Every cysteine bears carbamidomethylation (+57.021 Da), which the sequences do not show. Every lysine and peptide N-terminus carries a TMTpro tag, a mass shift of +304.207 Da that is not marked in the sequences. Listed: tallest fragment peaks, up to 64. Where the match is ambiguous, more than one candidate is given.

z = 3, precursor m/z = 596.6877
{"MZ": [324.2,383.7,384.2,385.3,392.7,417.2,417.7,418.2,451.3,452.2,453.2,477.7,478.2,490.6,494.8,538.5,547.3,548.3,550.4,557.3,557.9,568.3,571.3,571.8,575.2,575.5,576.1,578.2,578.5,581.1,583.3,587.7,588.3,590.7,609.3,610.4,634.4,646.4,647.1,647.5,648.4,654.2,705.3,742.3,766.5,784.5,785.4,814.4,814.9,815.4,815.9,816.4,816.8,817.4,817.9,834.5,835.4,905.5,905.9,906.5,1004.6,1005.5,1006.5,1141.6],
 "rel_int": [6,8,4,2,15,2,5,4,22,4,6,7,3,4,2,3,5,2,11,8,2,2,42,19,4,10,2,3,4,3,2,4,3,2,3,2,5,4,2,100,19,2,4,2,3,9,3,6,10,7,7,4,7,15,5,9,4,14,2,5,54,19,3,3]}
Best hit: ISEAEAVHPVK (prob. 0.99)
Calculated mass: 1787.0438 Da; Bonds covered: 8 of 10; Protein match: Malonyl-CoA decarboxylase, mitochondrial (MLYCD, O95822); Position in protein: 212-222; Organism: Homo sapiens; Residues whose order the peaks leave open: I1-E3
Interpreted peaks:
y4 2+	392.7
b5 2+	417.7
y1	451.3
y1 isotope	452.2
y2	550.4
b8 2+	571.3
b3	634.4
y3	647.5
y3 isotope	648.4
b4	705.3
y4-H2O	766.5
y4	784.5
y4 isotope	785.4
b5	834.5
b5 isotope	835.4
b6	905.5
b7	1004.6
b7 isotope	1005.5
b8	1141.6

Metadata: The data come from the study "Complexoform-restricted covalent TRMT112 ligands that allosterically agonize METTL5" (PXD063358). Material from Homo sapiens was analysed. Experimental condition: strain: Ramos; material: cells; extract: streptavidin enrichment of probe-labelled proteins (protein-directed ABPP); method: TMT multiplex, MS3, Orbitrap; multiplexed conditions: DMSO or competitors FWG-1A, FWG-1B, FWG-2A, FWG-2B (50 µM, 3 h) followed by alkyne probes FWG-3A, FWG-3B, FWG-4A, FWG-4B (10 µM, 1 h); fraction: 06. Digested with trypsin. Frag. method: CID. Fragment m/z values are accurate only to about 0.5.